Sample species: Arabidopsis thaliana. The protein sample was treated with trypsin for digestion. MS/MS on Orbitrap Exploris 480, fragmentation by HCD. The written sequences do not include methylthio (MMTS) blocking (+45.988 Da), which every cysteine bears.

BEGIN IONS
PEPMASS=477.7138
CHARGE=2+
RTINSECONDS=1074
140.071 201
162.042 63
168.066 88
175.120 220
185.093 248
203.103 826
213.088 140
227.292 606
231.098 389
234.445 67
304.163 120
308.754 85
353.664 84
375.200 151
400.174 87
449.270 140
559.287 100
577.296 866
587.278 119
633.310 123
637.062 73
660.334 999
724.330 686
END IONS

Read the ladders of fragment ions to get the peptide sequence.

The precursor ion (m/z 477.7138, charge 2+) has a neutral mass of 953.413 Da.

Here is the y series, read from the C-terminus and starting from water plus a proton (19.018):
y1 175.120: +156.102 = R
y2 304.163: +129.043 = E
y3 375.200: +71.037 = A
y5 577.296: +202.096 = a gap that may be A + M, or T + T (this step gives no order)
y6 724.330: +147.034 = M(+15.99)
MH+ - last y ion: 230.09 = a gap that may be E + T, or M + V (this step gives no order)

Putting the steps together: [gap 230.09]M[Oxidation][gap 202.096]AER. This is not a full sequence.

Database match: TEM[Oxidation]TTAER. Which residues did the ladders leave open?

Gap 230.09 -> TE (230.090)
Gap 202.096 -> TT (202.095)
Its calculated mass is 953.412 Da, and the precursor gives 953.413.

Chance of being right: 99%
Peaks accounted for: 175.12 -> y1, 203.10 -> a2, 213.09 -> b2-H2O, 231.10 -> b2, 304.16 -> y2, 353.66 -> y6-H2O 2+, 375.20 -> y3, 559.29 -> y5-H2O, 577.30 -> y5, 660.33 -> y6-CH4SO, 724.33 -> y6